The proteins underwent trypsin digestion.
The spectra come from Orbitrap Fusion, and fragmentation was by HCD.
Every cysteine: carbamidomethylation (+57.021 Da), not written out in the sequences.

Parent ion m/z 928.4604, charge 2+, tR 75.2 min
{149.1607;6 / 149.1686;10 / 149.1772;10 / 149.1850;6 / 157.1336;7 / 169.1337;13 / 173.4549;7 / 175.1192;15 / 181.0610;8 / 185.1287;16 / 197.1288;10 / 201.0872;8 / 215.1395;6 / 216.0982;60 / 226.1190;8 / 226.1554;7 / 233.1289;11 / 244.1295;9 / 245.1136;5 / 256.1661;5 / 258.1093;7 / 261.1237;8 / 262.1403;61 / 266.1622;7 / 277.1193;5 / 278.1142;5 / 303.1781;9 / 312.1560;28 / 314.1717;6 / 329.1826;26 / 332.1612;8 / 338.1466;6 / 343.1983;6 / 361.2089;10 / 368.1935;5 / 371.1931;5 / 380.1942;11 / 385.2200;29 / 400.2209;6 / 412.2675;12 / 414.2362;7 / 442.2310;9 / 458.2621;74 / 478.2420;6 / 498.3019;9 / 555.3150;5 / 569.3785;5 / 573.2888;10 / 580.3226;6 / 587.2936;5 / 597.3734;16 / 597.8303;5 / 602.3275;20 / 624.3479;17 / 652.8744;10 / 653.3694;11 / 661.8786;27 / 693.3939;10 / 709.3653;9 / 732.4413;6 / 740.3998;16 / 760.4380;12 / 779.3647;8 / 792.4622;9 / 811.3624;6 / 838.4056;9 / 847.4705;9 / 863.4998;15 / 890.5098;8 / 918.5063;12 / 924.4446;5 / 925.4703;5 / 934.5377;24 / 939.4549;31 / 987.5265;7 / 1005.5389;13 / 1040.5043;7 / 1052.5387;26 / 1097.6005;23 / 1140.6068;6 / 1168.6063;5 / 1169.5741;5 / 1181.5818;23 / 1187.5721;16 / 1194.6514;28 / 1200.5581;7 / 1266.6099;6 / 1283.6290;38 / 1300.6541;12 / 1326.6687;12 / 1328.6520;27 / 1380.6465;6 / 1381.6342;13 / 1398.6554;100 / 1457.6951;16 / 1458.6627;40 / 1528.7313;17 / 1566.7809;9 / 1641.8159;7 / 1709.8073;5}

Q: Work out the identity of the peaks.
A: y2 +DK (262.1403), y3 +V (361.2089), y4 +P (458.2621), y5 +D (573.2888), b3 +RLD (385.2200), b4 +L (498.3019), b5 +V (597.3734), b6 +Y (760.4380), b7 +S (847.4705), b8 +A (918.5063), b9 +S (1005.5389), b10 +Y (1168.6063), b11 +D (1283.6290), b12 +D (1398.6554), b15 +PVD (1709.8073), y2-H2O (244.1295), y2-NH3 (245.1136), y3-H2O (343.1983), b3-NH3 (368.1935), b9-H2O (987.5265), b11-NH3 (1266.6099), b12-H2O (1380.6465), b12-NH3 (1381.6342), a5 (569.3785), a6 (732.4413), a8 (890.5098), a10 (1140.6068), int(DPV) (312.1560)

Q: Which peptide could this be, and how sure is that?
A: RLDLVYSASYDDPVDK
ID confidence: very strong, 99%
Likely also present: SQLAEFEITEENYRK/2 at m/z 928.95, with b2 (216.0982), b3 (329.1826), b4 (400.2209), y4 (580.3226), y5 (709.3653), y6 (838.4056), y7 (939.4549), y8 (1052.5387), y9 (1181.5818), y10 (1328.6520), y11 (1457.6951), y12 (1528.7313), y13 (1641.8159)